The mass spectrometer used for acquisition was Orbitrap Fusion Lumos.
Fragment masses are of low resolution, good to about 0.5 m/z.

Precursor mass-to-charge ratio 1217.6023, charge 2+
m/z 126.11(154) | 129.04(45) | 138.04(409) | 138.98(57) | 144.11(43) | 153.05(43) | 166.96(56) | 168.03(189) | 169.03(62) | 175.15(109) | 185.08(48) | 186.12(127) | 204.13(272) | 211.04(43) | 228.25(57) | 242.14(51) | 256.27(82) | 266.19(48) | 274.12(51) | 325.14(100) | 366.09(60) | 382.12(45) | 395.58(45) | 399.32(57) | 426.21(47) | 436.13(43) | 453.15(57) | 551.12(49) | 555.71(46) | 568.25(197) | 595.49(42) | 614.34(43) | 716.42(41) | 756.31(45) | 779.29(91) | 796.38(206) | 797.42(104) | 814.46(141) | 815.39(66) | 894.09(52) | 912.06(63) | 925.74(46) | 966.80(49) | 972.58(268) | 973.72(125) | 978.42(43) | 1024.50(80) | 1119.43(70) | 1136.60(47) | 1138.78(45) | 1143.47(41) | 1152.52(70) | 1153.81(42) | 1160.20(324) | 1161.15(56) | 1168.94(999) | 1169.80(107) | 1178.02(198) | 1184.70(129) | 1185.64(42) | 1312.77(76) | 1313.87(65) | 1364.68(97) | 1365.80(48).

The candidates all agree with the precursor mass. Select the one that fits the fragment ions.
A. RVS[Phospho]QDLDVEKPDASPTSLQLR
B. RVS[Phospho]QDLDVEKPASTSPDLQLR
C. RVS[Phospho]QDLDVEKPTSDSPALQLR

The peptide is RVS[Phospho]QDLDVEKPDASPTSLQLR (A).

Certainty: 0.99
Peak annotations:
175.15,y1
228.25,a2
256.27,b2
325.14,b3-H3PO4
399.32,y3-NH3
453.15,b4-H3PO4
551.12,b4
568.25,b5-H3PO4
779.29,b6
796.38,b7-H3PO4
797.42,b7-H3PO4 13C
814.46,y7
815.39,y7 13C
972.58,y9
973.72,y9 13C
1024.50,b9-H3PO4
1152.52,b10-H3PO4
1168.94,parent-H3PO4(2+)
1184.70,y11
1185.64,y11 13C
1312.77,y12
1313.87,y12 13C
1364.68,b12-H3PO4
1365.80,b12-H3PO4 13C